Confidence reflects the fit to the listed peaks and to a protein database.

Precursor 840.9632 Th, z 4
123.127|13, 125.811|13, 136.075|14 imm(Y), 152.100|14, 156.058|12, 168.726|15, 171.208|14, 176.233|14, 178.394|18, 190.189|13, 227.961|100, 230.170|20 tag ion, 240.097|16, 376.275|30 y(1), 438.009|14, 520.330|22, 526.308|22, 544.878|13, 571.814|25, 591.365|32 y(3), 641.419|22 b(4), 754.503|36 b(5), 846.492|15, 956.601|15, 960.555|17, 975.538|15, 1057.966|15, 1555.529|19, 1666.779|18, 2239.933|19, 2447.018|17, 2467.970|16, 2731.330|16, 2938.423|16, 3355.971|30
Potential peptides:
* [+229.1629]-QVIALNNC[+57.0215]LLALYTNAGDQVQQLSQK[+229.1629] [uncertain]

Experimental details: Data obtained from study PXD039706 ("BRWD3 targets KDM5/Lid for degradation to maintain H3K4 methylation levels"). The sample was prepared from Drosophila melanogaster. Conditions of this sample: material: embryos; time: 18-24 h after egg laying; extract: anti-HA immunoprecipitation; mixed conditions: BRWD3-HA IP and Oregon-R control IP, 3 replicates each. Protease used: trypsin. The measurements used Orbitrap Fusion as the mass spectrometer and HCD for fragmentation.